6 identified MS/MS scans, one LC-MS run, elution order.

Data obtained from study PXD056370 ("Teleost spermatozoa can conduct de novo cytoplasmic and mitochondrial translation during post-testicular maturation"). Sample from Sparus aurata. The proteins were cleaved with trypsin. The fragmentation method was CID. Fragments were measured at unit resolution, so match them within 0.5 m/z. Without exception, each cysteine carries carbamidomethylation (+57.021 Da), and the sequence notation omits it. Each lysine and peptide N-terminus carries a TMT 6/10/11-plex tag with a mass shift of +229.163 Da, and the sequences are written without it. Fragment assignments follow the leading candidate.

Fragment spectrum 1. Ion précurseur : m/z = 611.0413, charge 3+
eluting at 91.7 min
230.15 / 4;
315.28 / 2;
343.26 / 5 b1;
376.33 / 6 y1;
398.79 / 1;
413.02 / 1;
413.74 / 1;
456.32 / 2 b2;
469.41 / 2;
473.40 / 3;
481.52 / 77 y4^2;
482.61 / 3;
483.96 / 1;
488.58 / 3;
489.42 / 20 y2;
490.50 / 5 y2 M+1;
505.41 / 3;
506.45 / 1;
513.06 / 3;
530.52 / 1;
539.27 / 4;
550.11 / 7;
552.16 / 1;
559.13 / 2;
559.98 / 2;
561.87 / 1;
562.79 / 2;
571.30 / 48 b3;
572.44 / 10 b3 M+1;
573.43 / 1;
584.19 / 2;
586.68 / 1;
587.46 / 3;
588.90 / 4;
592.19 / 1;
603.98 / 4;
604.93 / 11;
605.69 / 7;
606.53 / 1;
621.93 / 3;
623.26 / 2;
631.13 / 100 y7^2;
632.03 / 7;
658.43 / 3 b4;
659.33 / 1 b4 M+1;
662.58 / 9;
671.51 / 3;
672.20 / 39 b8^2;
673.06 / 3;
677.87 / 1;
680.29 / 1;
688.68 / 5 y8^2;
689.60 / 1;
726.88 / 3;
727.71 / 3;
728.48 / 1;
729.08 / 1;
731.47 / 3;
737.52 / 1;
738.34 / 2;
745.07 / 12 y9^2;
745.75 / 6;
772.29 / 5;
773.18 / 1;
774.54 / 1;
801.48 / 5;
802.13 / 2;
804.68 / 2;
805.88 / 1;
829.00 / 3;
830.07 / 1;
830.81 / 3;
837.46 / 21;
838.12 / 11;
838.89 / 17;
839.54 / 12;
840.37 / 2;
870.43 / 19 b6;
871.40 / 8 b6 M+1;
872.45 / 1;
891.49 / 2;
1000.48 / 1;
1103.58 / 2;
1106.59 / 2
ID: ILDSPDKDLK
Estimated confidence: very strong, 99%
Modified residues: only the fixed ones; Elemental formula: C74[13C]12H146N15[15N]3O24; Theoretical neutral mass: 1830.1071 Da; Backbone bonds with an ion: 7 of 9; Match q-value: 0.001; Species: Sparus aurata; Order not fixed by the main ion series: P5-D6, K7-D8

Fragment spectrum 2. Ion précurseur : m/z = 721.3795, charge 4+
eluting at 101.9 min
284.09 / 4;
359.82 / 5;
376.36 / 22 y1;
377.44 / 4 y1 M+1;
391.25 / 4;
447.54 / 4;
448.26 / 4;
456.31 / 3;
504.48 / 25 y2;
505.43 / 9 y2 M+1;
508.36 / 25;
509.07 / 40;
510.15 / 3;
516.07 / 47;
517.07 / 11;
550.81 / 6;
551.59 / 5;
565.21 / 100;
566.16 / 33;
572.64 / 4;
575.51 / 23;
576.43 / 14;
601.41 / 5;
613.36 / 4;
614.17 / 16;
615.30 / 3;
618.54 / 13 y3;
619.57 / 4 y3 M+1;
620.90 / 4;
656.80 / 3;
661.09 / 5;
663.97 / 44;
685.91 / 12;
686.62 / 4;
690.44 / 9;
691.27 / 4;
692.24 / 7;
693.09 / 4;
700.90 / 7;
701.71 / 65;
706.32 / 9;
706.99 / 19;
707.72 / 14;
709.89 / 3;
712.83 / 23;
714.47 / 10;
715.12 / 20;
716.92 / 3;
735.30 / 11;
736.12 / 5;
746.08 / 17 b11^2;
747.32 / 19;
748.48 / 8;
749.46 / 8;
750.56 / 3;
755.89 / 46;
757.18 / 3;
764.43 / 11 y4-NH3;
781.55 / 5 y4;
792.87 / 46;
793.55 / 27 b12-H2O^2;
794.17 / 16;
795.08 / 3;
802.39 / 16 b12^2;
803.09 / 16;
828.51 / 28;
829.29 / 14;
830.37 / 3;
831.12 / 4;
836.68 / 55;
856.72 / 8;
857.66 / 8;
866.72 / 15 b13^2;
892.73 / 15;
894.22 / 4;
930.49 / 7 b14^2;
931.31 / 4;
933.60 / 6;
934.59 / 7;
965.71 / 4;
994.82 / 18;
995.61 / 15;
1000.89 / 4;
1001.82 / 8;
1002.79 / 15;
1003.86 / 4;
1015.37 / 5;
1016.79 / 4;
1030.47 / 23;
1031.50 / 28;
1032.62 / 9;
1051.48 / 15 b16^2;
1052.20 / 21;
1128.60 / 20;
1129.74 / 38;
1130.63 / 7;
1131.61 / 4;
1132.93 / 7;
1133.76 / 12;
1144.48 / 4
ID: AEADREYQQGLIQQELYNQK
Estimated confidence: very strong, 99%
Modified residues: only the fixed ones; Elemental formula: C120[13C]8H202N32[15N]2O41; Theoretical neutral mass: 2881.4976 Da; Backbone bonds with an ion: 8 of 19; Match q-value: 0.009; Order not fixed by the main ion series: A1-L11, E15-L16

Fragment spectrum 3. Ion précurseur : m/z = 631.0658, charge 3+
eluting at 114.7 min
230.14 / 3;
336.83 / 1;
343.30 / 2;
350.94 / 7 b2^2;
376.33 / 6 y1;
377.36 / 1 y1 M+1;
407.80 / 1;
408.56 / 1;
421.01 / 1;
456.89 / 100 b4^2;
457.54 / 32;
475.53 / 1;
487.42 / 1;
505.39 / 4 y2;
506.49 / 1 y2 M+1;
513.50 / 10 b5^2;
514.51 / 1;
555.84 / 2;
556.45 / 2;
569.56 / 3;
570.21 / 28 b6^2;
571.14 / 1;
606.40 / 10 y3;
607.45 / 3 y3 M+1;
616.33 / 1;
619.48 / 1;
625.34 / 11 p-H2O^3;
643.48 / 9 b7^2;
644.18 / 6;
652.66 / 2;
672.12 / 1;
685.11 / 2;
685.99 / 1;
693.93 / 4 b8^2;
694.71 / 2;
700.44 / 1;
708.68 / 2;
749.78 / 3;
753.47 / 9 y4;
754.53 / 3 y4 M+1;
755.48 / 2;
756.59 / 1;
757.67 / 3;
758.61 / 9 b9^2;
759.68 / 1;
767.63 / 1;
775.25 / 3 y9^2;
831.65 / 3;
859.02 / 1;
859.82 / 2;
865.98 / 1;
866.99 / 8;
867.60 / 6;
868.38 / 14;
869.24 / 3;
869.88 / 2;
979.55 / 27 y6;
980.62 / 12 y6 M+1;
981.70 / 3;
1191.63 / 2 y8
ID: LKPDLLFTEK
Estimated confidence: very strong, 99%
Modified residues: only the fixed ones; Elemental formula: C81[13C]12H154N15[15N]3O22; Theoretical neutral mass: 1890.1799 Da; Backbone bonds with an ion: 8 of 9; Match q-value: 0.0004; Species: Sparus aurata; Order not fixed by the main ion series: P3-D4

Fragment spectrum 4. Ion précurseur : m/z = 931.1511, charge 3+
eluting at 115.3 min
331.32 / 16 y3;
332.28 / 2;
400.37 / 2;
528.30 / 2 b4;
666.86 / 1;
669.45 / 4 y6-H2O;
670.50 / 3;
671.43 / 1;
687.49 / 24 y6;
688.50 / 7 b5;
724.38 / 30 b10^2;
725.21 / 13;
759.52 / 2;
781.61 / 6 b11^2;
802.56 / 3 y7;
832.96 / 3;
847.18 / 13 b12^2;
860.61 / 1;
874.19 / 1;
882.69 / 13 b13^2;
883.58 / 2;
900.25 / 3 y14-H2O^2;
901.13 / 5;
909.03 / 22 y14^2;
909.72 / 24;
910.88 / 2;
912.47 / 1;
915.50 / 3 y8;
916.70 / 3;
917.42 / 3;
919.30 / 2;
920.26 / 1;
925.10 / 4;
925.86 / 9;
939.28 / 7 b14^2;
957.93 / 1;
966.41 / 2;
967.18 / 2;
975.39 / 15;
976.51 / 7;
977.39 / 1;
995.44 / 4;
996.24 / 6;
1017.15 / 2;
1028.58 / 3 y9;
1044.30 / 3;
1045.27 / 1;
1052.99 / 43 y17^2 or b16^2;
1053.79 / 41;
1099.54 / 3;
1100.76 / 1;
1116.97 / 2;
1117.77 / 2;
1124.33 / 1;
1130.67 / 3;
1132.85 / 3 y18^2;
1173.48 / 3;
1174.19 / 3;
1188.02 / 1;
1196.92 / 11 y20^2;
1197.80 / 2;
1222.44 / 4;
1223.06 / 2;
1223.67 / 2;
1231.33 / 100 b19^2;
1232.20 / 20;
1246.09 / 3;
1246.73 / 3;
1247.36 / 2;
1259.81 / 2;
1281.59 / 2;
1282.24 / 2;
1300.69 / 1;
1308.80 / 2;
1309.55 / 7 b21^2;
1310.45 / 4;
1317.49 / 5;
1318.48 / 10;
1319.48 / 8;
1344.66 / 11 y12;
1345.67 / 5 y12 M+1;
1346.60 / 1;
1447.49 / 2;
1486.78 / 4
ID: AVGACATDKDNMAIIDQLDGVR
Estimated confidence: very strong, 99%
Modified residues: only the fixed ones; Elemental formula: C111[13C]8H201N31[15N]2O39S2; Theoretical neutral mass: 2790.4410 Da; Backbone bonds with an ion: 13 of 21; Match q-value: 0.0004; Species: Sparus aurata; Order not fixed by the main ion series: A1-V2, G3-A4, A6-D8, K9-D10, Q17-D19, G20-V21

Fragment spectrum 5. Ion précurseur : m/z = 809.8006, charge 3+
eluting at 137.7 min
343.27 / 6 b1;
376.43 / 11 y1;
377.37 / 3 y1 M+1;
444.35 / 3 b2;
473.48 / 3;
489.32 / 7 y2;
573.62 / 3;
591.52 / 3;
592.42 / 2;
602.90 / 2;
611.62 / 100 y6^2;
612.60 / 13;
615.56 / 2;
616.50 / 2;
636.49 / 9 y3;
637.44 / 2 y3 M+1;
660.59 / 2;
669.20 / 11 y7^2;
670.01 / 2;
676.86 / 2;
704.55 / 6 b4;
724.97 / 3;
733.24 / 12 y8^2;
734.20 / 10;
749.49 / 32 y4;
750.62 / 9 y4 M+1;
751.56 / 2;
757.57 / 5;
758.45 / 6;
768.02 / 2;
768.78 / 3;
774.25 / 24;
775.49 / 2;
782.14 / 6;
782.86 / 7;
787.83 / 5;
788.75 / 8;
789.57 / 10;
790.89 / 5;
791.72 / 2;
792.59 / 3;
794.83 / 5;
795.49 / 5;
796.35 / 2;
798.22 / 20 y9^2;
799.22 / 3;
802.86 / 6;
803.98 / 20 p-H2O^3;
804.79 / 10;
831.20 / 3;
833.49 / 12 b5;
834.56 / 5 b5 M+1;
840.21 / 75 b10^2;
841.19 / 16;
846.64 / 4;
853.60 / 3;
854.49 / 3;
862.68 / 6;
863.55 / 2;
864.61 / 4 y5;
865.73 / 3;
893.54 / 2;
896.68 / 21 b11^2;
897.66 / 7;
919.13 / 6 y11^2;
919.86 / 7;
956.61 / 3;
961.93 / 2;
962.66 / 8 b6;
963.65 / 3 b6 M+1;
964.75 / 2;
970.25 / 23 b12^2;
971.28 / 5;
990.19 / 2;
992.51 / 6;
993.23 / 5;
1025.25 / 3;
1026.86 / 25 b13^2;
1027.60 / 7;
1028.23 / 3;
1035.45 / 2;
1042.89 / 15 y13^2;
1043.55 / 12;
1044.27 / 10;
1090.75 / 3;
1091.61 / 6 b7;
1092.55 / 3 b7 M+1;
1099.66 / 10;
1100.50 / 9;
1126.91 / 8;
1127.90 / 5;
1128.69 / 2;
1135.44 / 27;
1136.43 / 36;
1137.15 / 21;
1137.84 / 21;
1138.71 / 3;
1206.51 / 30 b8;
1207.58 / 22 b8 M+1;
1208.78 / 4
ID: LTFLEEEDKDLFIK
Estimated confidence: very strong, 99%
Modified residues: only the fixed ones; Elemental formula: C105[13C]12H186N19[15N]3O32; Theoretical neutral mass: 2426.3917 Da; Backbone bonds with an ion: 13 of 13; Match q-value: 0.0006; Species: Sparus aurata; Order not fixed by the main ion series: none

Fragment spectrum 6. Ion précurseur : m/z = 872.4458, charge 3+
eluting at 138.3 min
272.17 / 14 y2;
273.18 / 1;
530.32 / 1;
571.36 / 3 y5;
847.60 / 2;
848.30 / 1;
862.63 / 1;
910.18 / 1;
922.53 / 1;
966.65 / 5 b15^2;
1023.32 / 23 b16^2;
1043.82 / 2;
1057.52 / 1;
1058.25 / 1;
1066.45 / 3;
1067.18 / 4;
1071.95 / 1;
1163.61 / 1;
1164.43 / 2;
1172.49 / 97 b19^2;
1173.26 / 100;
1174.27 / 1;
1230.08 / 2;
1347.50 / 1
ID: LQNLAIDSMSDYTHLISPDPR
Estimated confidence: strong, 90%
Modified residues: only the fixed ones; Elemental formula: C111[13C]4H184N29[15N]O37S; Theoretical neutral mass: 2614.3264 Da; Backbone bonds with an ion: 3 of 20; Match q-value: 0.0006; Species: Sparus aurata; Order not fixed by the main ion series: L1-L15, S17-D19, P20-R21